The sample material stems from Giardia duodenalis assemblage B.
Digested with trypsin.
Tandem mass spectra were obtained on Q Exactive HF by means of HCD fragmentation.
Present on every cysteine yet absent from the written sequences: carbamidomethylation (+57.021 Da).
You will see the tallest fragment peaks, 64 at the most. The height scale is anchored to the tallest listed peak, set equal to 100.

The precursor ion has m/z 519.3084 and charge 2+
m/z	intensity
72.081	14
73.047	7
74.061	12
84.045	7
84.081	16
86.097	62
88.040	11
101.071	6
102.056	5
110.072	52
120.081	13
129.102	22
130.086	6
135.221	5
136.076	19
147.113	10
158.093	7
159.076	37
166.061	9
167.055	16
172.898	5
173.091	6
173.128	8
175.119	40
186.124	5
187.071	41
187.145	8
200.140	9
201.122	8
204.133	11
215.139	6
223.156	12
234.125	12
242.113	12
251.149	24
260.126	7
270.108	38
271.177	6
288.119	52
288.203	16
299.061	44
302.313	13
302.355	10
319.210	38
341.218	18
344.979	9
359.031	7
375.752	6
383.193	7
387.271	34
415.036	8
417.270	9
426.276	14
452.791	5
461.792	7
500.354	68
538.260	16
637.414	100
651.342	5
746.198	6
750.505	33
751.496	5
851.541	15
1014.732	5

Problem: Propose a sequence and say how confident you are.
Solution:
* DATLHLVLR, 99%

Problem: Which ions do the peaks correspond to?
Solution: immonium V 72.081, immonium T 74.061, immonium L/I 86.097, a_1 88.040, immonium H 110.072, y_1-NH3 158.093, a_2 159.076, internal-AT 173.091, y_1 175.119, b_2 187.071, internal-TL-CO 187.145, internal-TL 215.139, internal-LH-CO 223.156, internal-LH 251.149, a_3 260.126, b_3-H2O 270.108, y_2-NH3 271.177, b_3 288.119, y_2 288.203, y_5++ 319.210, y_6++ 375.752, b_4-H2O 383.193, y_3 387.271, y_7-H2O++ 417.270, y_7++ 426.276, y_8-H2O++ 452.791, y_8++ 461.792, y_4 500.354, b_5 538.260, y_5 637.414, b_6 651.342, y_6 750.505, y_7 851.541

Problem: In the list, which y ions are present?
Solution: y1, y2, y3, y4, y5, y6, y7 and y8.

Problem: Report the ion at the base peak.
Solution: The signal at m/z 637.414 corresponds to y_5, namely the last 5 residues (HLVLR), charge 1+.